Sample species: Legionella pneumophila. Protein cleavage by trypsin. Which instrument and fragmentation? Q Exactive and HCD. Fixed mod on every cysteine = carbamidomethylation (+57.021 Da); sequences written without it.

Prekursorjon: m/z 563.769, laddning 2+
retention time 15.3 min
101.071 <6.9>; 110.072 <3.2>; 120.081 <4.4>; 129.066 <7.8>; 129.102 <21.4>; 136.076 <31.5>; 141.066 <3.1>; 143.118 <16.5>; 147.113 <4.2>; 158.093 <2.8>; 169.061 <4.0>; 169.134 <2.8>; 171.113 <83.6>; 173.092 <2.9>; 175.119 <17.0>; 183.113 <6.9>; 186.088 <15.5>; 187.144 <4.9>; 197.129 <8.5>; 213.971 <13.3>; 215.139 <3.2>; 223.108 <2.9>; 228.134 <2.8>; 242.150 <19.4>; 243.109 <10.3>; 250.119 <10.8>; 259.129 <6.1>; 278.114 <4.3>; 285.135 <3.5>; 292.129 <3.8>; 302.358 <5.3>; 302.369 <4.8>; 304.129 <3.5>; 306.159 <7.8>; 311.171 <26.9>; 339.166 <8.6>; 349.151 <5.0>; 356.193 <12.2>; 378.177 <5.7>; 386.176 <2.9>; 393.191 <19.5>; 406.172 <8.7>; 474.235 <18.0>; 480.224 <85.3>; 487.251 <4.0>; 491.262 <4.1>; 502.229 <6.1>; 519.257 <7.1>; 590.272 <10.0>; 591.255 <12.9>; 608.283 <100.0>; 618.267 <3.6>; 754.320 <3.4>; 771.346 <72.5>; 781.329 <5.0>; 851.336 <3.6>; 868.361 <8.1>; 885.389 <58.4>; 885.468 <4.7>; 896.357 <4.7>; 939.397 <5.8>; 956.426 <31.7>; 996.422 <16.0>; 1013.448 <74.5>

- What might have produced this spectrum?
  LGANYQSSMR - 99%

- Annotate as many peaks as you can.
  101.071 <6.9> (immonium Q); 110.072 <3.2> (unknown); 120.081 <4.4> (unknown); 129.066 <7.8> (GA internal); 129.102 <21.4> (unknown); 136.076 <31.5> (immonium Y); 141.066 <3.1> (unknown); 143.118 <16.5> (a2); 147.113 <4.2> (unknown); 158.093 <2.8> (y1-NH3); 169.061 <4.0> (unknown); 169.134 <2.8> (unknown); 171.113 <83.6> (b2); 173.092 <2.9> (unknown); 175.119 <17.0> (y1); 183.113 <6.9> (unknown); 186.088 <15.5> (AN internal); 187.144 <4.9> (unknown); 197.129 <8.5> (unknown); 213.971 <13.3> (unknown); 215.139 <3.2> (unknown); 223.108 <2.9> (unknown); 228.134 <2.8> (unknown); 242.150 <19.4> (b3); 243.109 <10.3> (GAN internal); 250.119 <10.8> (NY-CO internal); 259.129 <6.1> (unknown); 278.114 <4.3> (NY internal); 285.135 <3.5> (unknown); 292.129 <3.8> (YQ internal); 302.358 <5.3> (unknown); 302.369 <4.8> (unknown); 304.129 <3.5> (unknown); 306.159 <7.8> (y2); 311.171 <26.9> (unknown); 339.166 <8.6> (b4-NH3); 349.151 <5.0> (ANY internal); 356.193 <12.2> (b4); 378.177 <5.7> (unknown); 386.176 <2.9> (y6 2+); 393.191 <19.5> (y3); 406.172 <8.7> (NYQ internal); 474.235 <18.0> (unknown); 480.224 <85.3> (y4); 487.251 <4.0> (unknown); 491.262 <4.1> (a5); 502.229 <6.1> (b5-NH3); 519.257 <7.1> (b5); 590.272 <10.0> (y5-H2O); 591.255 <12.9> (y5-NH3); 608.283 <100.0> (y5); 618.267 <3.6> (unknown); 754.320 <3.4> (y6-NH3); 771.346 <72.5> (y6); 781.329 <5.0> (unknown); 851.336 <3.6> (unknown); 868.361 <8.1> (y7-NH3); 885.389 <58.4> (y7); 885.468 <4.7> (unknown); 896.357 <4.7> (unknown); 939.397 <5.8> (y8-NH3); 956.426 <31.7> (y8); 996.422 <16.0> (y9-NH3); 1013.448 <74.5> (y9)

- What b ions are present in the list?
  b2, b3, b4 and b5.

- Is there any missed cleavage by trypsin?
  None present.

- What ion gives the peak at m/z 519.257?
  The peak at m/z 519.257 comes from b5, that is, the first 5 residues (LGANY), charge 1+.